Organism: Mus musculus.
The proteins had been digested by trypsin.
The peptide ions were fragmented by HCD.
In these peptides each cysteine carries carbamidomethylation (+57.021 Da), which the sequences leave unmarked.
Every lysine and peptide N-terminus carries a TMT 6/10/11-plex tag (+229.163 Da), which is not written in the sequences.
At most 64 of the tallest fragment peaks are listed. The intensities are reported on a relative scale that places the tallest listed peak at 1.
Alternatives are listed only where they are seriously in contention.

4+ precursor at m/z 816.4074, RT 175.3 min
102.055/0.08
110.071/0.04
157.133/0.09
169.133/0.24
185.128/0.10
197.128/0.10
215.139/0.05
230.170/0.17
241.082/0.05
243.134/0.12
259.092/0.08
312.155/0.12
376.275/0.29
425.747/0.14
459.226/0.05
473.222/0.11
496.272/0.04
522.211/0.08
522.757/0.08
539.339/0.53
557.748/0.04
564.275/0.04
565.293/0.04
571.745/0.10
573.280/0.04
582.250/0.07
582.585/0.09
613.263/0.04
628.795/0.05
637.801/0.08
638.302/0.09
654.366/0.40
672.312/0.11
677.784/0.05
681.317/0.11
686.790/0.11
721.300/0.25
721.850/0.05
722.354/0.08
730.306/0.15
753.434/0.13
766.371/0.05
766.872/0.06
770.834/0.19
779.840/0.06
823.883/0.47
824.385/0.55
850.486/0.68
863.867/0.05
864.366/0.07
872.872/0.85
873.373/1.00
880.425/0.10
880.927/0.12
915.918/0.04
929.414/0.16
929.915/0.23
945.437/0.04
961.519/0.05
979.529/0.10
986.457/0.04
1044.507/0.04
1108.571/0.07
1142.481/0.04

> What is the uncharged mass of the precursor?
In daltons, 3261.600, from (m/z − 1.00728) × 4.

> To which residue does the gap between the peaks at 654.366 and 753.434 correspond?
Difference 99.068, in line with valine (V) (residue mass 99.068).

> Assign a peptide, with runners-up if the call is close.
EHS[Phospho]NEHVTESVADLLALEEPVDYK - 99%

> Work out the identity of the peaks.
376.275 y1; 539.339 y2; 654.366 y3; 753.434 y4; 850.486 y5; 425.747 y5++; 979.529 y6; 1108.571 y7; 496.272 b2; 522.211 b6++; 1142.481 b7; 571.745 b7++; 686.790 b9++; 730.306 b10++; 779.840 b11++; 872.872 b13++; 582.250 b13+++; 929.414 b14++; 681.317 b16+++; 961.519 y6-H2O; 565.293 b3-H3PO4; 945.437 b6-H3PO4; 473.222 b6-H3PO4++; 1044.507 b7-H3PO4; 522.757 b7-H3PO4++; 573.280 b8-H3PO4++; 613.263 b8-H2O++; 637.801 b9-H3PO4++; 677.784 b9-H2O++; 721.300 b10-H2O++; 770.834 b11-H2O++; 766.371 b12-H3PO4++; 823.883 b13-H3PO4++; 863.867 b13-H2O++; 864.366 b13-NH3++; 880.425 b14-H3PO4++; 157.133 int. LA-CO; 169.133 int. PV-CO; 185.128 int. LA; 197.128 int. PV; 215.139 int. LE-CO; 241.082 int. EE-H2O; 243.134 int. LE; 259.092 int. EE; 312.155 int. PVD; 102.055 imm E; 110.071 imm H; 230.170 whole tag; 582.585 b13+++ 13C; 638.302 b9-H3PO4++ 13C; 766.872 b12-H3PO4++ 13C; 824.385 b13-H3PO4++ 13C; 873.373 b13++ 13C; 880.927 b14-H3PO4++ 13C; 929.915 b14++ 13C

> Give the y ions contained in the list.
y1, y2, y3, y4, y5, y6 and y7.

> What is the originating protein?
Sodium-dependent neutral amino acid transporter SLC6A17 (Slc6a17, Q8BJI1), residues 11 to 34.

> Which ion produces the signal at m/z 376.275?
m/z 376.275 is due to y1, that is, the last residue (K), charge 1+.

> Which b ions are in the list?
b2, b6, b7, b9, b10, b11, b13, b14 and b16.